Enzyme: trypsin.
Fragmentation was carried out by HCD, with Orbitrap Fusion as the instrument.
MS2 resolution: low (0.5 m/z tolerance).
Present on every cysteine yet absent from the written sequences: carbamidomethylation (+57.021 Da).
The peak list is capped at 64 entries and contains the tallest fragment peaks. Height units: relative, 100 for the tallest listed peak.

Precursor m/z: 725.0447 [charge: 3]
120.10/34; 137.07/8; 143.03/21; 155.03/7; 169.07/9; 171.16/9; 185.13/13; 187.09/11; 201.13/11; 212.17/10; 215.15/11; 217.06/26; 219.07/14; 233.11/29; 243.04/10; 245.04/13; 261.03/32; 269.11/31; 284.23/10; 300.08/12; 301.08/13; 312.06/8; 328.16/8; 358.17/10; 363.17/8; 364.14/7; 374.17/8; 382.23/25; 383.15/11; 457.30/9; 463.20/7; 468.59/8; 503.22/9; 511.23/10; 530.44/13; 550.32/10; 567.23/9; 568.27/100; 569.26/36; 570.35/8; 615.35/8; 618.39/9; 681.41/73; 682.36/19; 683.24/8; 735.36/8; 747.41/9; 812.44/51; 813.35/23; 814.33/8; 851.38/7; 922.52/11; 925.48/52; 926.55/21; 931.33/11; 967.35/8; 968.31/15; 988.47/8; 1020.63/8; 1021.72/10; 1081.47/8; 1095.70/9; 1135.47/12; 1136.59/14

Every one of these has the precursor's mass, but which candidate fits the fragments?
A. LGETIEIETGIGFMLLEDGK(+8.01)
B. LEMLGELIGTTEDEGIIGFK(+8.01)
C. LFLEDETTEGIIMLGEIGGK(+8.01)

The answer is C. Matches among the b and y ions: 7 for A, 3 for B and 18 for C.

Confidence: near certain
Peak labels:
  120.10 F immonium
  137.07 y1-H2O
  155.03 y1
  212.17 y2
  233.11 a2
  261.03 b2
  269.11 y3
  374.17 b3
  382.23 y4
  463.20 y9 2+
  503.22 b4
  511.23 y5
  550.32 y6-H2O
  568.27 y6
  569.26 y6 M+1
  618.39 b5
  681.41 y7
  682.36 y7 M+1
  747.41 b6
  812.44 y8
  813.35 y8 M+1
  925.48 y9
  926.55 y9 M+1
  931.33 b8-H2O
  1020.63 y10-H2O
  1095.70 y11
  1135.47 b10